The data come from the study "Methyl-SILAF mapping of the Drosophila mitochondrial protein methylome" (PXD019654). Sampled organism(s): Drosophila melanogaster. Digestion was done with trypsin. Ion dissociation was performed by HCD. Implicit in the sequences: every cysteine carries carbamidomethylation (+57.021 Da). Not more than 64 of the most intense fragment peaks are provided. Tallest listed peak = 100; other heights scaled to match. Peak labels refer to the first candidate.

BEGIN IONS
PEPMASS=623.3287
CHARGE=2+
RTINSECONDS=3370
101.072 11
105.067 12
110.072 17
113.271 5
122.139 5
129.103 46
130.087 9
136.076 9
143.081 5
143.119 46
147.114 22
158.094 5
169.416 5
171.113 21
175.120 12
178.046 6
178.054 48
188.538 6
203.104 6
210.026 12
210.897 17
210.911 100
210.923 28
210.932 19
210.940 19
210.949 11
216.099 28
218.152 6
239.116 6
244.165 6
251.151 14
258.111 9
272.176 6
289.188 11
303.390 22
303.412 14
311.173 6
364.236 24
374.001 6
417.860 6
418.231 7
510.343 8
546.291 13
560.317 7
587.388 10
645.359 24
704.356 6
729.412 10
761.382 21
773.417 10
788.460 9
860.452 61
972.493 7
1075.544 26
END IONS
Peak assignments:
  147.114 y1 +K
  218.152 y2 +A
  289.188 y3 +A
  418.231 y4 +E
  546.291 y5 +Q
  645.359 y6 +V
  773.417 y7 +Q
  860.452 y8 +S
  1075.544 y10 +SQ
  171.113 b2 +GI
  129.103 y1-18
  130.087 y1-17
  143.119 a2
  101.072 Imm-Q
Sequences that fit:
1) GISQSQVQEAAK - 0.99
Modifications: none
Elemental formula: C51H88N16O20
Theoretical neutral mass: 1244.6361 Da
Explained intensity: 35%
Bond coverage: 9 of 11
Taxon: Drosophila melanogaster
Measured neutral mass: 1244.643 Da
Stretches of unproven order: G1-I2, S3-Q4